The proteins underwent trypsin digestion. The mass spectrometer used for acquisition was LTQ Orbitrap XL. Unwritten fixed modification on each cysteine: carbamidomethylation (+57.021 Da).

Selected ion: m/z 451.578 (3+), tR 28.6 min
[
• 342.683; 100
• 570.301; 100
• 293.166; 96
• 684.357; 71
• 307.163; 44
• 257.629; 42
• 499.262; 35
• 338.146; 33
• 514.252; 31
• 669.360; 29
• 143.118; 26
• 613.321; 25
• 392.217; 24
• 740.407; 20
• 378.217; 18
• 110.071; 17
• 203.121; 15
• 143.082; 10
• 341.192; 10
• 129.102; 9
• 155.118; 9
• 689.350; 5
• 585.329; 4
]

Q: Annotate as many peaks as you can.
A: 341.192 (y3), 499.262 (y5), 570.301 (y6), 740.407 (y8), 514.252 (b4), 257.629 (b4++), 613.321 (b5), 307.163 (b5++), 684.357 (b6), 342.683 (b6++), 392.217 (b7++), 129.102 (y1-H2O), 585.329 (a5), 110.071 (immonium H)

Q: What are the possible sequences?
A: YRHGVAVAGTHGK
Reliability: 99%
Runners-up: n/a

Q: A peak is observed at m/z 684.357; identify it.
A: The ion b6 gives the peak at m/z 684.357; it corresponds to the first 6 residues (YRHGVA), charge 1+.